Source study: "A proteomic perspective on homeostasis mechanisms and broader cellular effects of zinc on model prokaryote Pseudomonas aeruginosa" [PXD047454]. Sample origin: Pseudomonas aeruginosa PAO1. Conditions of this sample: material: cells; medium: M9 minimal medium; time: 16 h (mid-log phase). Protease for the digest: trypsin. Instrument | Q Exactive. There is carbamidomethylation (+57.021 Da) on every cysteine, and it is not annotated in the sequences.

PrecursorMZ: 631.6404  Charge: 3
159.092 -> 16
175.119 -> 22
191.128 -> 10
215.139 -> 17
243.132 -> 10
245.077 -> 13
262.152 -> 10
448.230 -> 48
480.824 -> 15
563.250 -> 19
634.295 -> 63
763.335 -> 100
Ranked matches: {"TSLAMVVADELEADWSR": "90%"}
Mods: none
Elemental formula: C81H129N21O29S
Calculated monoisotopic mass: 1891.8986 Da
Mass error: +0.4 ppm
Bond coverage: 5 of 16
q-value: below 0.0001
Neutral mass: 1891.899 Da
Order not fixed by the main ion series: T1-L11, A13-D14
Annotated peaks: y1 at 175.12, y2 at 262.15, y3 at 448.23, y5 at 634.30, y6 at 763.34, internal EL-CO at 215.14, internal EL at 243.13, internal DE at 245.08, Imm-W at 159.09